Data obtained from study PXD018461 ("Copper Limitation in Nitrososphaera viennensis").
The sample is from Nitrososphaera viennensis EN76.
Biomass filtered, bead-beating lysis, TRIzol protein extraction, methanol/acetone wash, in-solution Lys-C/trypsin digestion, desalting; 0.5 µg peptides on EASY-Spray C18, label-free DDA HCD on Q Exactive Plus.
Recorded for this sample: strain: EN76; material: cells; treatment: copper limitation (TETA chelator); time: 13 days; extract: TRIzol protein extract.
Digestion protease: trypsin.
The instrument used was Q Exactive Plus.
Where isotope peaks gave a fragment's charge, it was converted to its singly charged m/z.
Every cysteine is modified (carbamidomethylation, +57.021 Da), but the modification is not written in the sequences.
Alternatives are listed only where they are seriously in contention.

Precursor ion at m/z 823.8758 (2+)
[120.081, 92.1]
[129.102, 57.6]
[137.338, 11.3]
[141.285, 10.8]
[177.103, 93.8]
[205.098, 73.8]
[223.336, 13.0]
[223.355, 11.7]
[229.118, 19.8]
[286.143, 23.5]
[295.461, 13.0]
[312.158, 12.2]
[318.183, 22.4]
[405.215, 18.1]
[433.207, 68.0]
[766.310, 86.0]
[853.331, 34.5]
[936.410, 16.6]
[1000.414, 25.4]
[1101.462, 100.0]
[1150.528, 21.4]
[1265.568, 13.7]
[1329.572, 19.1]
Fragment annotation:
766.310	y6
1000.414	y8 +FS
1101.462	y9 +T
1329.572	y11 +DL
205.098	b2 +GF
318.183	b3 +I
433.207	b4 +D
129.102	y1-18
936.410	y8-64
1265.568	y11-64
177.103	a2
405.215	a4
229.118	internal ID
120.081	imm(F)
Hits:
1. GFIDLTFSPMDM[Oxidation]EK - 50%
2. GFIDLTFSPM[Oxidation]DMEK - 50%
Positional isomers that this scan does not fully resolve.
Source protein: Putative [LysW]-L-2-aminoadipate/[LysW]-L-glutamate phosphate reductase (argC, A0A060HRX8); Observed mass: 1645.737 Da